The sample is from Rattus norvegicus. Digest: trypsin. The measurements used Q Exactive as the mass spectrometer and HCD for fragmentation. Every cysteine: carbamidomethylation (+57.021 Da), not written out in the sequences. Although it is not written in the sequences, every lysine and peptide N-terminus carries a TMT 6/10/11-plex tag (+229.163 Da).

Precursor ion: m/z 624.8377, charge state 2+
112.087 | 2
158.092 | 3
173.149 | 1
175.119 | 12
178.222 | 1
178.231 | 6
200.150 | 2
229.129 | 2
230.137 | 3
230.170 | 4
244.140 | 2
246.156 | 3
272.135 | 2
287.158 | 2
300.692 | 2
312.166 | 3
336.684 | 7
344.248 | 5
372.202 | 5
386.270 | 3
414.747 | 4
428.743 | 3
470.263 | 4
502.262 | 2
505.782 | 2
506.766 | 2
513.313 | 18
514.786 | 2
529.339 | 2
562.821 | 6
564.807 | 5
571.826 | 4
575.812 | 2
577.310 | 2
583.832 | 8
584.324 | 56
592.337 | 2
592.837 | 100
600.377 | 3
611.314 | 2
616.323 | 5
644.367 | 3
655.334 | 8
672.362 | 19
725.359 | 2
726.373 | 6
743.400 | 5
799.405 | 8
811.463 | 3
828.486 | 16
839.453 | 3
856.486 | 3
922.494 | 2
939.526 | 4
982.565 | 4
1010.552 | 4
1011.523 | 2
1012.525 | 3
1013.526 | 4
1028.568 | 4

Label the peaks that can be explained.
mz,ion
175.119,y1 +R
246.156,y2 +A
577.310,y5 +AIM(+15.99)
386.270,b1 +R
672.362,b4 +GND
336.684,b4 2+
743.400,b5 +A
372.202,b5 2+
856.486,b6 +I
428.743,b6 2+
502.262,b7 2+ +M(+15.99)
158.092,y1-NH3
229.129,y2-NH3
513.313,y5-CH4SO
799.405,y8-CH4SO
655.334,b4-NH3
726.373,b5-NH3
839.453,b6-NH3
1010.552,b8-CH4SO
529.339,a3
644.367,a4
828.486,a6
592.837,p-CH4SO 2+
616.323,p-NH3 2+
112.087,imm(R-NH3)
230.170,cleaved tag

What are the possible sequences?
1) RGNDAIM(+15.99)AR (confidence 0.99)

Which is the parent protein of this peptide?
Cytoplasmic aconitate hydratase (Aco1, Q63270), residues 713 to 721.